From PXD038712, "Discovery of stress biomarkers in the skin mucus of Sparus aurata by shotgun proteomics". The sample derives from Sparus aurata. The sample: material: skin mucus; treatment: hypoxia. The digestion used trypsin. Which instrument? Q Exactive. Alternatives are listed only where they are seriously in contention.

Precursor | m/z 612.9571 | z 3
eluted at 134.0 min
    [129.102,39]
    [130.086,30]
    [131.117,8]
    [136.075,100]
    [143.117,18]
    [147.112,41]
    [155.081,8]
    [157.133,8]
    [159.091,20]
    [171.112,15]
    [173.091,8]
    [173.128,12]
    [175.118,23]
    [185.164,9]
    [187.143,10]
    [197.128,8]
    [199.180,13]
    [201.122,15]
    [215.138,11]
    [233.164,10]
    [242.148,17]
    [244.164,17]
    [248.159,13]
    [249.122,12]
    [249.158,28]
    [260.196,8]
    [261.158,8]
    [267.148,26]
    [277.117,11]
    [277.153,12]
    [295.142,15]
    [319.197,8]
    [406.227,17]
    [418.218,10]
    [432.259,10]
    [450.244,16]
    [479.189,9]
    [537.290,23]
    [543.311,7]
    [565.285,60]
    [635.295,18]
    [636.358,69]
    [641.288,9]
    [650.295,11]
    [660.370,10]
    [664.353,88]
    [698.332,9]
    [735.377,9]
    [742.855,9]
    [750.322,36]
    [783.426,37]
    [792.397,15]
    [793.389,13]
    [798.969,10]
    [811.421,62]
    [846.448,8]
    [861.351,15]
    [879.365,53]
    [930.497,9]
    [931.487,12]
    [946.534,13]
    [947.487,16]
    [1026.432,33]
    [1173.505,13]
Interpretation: RGFGFVFFEDNDSATK - firm, 99%
Modifications: none | Molecular formula: C84H117N21O26 | Matched intensity: 52% | Species: Sparus aurata | Neutral mass: 1835.849 Da
Fragment annotation: 129.102 = y1-H2O; 130.086 = y1-NH3; 147.112 = y1; 248.159 = y2; 319.197 = y3; 406.227 = y4; 418.218 = b4; 537.290 = a5; 565.285 = b5; 635.295 = y6; 636.358 = a6; 650.295 = b11-NH3^2; 664.353 = b6; 750.322 = y7; 783.426 = a7; 811.421 = b7; 861.351 = y8-H2O; 879.365 = y8; 1026.432 = y9; 1173.505 = y10